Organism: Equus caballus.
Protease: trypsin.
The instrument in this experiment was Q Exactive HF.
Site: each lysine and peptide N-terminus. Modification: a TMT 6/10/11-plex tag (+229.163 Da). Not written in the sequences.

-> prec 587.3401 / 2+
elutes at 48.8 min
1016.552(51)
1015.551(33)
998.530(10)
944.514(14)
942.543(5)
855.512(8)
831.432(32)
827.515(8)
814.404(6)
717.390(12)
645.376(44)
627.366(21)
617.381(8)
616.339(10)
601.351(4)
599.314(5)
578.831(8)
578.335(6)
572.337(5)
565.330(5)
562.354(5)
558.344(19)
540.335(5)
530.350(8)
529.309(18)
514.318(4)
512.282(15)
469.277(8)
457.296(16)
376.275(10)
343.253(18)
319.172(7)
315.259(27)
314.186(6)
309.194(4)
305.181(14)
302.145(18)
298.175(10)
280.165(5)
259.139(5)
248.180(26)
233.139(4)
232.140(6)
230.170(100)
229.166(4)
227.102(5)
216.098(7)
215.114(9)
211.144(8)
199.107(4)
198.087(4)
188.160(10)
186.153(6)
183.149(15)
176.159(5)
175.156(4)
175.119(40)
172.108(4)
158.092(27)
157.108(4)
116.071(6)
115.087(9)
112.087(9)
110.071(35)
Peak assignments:
175.12: y1
232.14: y2
319.17: y3
529.31: y5
616.34: y6
717.39: y7
831.43: y8
343.25: b1
457.30: b2
558.34: b3
645.38: b4
855.51: b6
942.54: b7
157.11: y1-H2O
158.09: y1-NH3
215.11: y2-NH3
302.15: y3-NH3
512.28: y5-NH3
599.31: y6-NH3
814.40: y8-NH3
540.34: b3-H2O
627.37: b4-H2O
315.26: a1
530.35: a3
617.38: a4
827.52: a6
578.34: precursor-H2O 2+
578.83: precursor-NH3 2+
183.15: internal PI-CO
198.09: internal NT-H2O
211.14: internal PI
216.10: internal NT
280.17: internal SPI-H2O
298.18: internal SPI
112.09: immonium R-NH3
230.17: cleaved tag
Putative peptide: INTSPISGR (confident, 99%)
Formula: C47[13C]4H89N14[15N]O16; Monoisotopic mass: 1172.6716 Da; Precursor mass error: -5.1 ppm; Bond coverage: 7 of 8; Organism: Equus caballus; Stretches of unproven order: P5-I6